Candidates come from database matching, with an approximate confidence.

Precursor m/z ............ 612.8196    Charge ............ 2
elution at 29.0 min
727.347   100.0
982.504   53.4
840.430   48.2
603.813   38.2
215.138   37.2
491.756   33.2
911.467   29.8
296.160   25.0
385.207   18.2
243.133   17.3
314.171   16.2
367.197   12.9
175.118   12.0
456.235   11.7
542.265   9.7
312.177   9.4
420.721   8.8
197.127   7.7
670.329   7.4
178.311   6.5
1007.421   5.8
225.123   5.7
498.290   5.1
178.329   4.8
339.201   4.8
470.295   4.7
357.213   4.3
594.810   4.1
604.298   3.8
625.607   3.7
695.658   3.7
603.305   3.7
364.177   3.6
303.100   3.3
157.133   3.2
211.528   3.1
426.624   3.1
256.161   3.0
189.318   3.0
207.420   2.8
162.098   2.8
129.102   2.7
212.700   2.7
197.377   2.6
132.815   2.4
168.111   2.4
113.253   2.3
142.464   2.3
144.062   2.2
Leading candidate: EIAALGQTEHR [very high, 99%]
Modified residues: none | Molecular formula: C51H85N17O18 | Precursor error: -1.0 ppm | Matched intensity: 85% | Cleavages seen: 8 of 10 | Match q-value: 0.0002 | Order not fixed by the main ion series: E1-I2, T8-E9
Annotated peaks:
y1	175.118
a2	215.138
b2-H2O	225.123
b2	243.133
b3-H2O	296.160
y2	312.177
b3	314.171
a4	357.213
y6(2+)	364.177
b4-H2O	367.197
b4	385.207
y7(2+)	420.721
y8(2+)	456.235
a5	470.295
y9(2+)	491.756
b5	498.290
y4	542.265
precursor-H2O(2+)	603.813
y5	670.329
y6	727.347
y7	840.430
y8	911.467
y9	982.504

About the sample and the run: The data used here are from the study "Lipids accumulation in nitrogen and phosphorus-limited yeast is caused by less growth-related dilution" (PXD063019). The study covers Yarrowia lipolytica and Rhodotorula toruloides. Recorded for this sample: strain: IFO0880; material: cells; method: label-free data-dependent acquisition, Orbitrap Fusion Lumos. Enzyme used for proteolysis: trypsin. Fragmentation | HCD.